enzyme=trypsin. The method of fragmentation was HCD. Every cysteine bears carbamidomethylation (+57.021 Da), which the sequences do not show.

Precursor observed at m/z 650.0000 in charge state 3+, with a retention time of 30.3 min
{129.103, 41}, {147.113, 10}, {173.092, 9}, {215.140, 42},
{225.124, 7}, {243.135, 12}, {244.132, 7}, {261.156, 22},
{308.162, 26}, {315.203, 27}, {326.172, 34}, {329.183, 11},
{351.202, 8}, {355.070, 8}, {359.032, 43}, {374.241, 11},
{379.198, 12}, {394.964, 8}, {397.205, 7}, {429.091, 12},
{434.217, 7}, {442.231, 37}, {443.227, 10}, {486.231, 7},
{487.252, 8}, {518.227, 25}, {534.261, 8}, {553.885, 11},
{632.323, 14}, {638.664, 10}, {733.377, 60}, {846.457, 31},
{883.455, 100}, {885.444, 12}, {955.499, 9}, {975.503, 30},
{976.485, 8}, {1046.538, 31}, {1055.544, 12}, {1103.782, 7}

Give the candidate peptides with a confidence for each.
#1 KAEKENTTAELTEEINK (very likely, 90%)

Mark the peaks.
y1-H2O: 129.103
y1: 147.113
y2-NH3: 244.132
y2: 261.156
b3: 329.183
y3: 374.241
b9²⁺: 487.252
y5: 632.323
y6: 733.377
y7: 846.457
y8: 975.503
y9: 1046.538